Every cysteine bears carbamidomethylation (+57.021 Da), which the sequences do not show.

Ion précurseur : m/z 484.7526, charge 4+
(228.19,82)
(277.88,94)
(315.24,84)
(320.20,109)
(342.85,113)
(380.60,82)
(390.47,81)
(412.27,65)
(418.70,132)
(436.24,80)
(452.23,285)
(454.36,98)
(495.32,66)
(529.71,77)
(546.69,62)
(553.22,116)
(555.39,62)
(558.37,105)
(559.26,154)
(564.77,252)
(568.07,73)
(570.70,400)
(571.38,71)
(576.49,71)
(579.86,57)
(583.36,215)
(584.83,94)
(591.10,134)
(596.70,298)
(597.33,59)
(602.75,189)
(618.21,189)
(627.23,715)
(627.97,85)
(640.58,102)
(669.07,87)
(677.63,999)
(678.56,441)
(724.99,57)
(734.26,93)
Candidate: INNQLTLDSNTKYFHK, 90%
Matched intensity: 44% | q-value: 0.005 | Protein match: Apolipoprotein B-100 (APOB, P04114) | Taxon: Homo sapiens | Observed mass: 1934.981 Da
Identified fragments: 677.63 y11++, 627.23 y10++, 570.70 y9++ or y14+++, 452.23 b4-H2O+ or y11+++, 583.36 b5+, 734.26 y12++, 228.19 b2+, 555.39 a5+, 724.99 y12-H2O++

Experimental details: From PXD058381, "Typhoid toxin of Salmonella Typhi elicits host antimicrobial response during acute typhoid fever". Species sampled: Homo sapiens. Experimental condition: material: blood plasma, immunodepleted of 14 abundant proteins. Protein cleavage by trypsin. These are CID spectra acquired on LTQ Orbitrap Elite. The fragment scans are low resolution (about ±0.5 m/z).